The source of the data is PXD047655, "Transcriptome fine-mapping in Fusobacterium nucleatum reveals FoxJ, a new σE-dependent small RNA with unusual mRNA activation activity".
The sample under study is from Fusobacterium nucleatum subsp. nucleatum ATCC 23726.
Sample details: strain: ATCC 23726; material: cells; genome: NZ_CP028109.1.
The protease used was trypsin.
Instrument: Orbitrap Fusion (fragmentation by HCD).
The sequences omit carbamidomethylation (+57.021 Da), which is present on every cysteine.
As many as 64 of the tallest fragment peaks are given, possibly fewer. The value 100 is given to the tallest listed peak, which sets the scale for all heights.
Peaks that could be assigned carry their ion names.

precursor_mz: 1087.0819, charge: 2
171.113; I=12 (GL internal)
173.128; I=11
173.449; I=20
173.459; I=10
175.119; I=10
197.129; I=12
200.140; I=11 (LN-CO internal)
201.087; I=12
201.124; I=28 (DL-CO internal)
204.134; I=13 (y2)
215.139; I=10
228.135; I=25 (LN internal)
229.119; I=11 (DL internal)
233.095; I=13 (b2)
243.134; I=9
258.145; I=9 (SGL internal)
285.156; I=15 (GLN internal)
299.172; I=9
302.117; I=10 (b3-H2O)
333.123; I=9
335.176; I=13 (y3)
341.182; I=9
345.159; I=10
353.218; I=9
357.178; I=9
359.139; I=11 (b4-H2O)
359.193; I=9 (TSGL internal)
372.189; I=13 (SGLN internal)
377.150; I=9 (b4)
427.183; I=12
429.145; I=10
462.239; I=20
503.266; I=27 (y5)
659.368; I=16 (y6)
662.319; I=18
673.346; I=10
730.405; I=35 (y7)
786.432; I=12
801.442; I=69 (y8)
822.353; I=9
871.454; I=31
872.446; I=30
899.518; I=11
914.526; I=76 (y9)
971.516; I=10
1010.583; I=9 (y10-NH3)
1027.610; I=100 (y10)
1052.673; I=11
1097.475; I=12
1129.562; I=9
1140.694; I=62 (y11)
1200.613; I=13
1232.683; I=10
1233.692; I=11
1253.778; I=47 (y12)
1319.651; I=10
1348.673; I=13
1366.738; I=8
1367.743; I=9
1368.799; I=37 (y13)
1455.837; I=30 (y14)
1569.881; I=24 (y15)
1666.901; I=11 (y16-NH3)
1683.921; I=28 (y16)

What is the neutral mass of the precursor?
Evaluating 2 × (m/z − 1.00728) gives 2172.149 Da.

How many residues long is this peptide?
21 residues in total.

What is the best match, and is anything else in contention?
{"MTSGLNNSDLIILAARPAMGK": "99%"}

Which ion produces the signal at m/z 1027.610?
The ion y10 accounts for m/z 1027.610: the last 10 residues (ILAARPAMGK), charge 1+.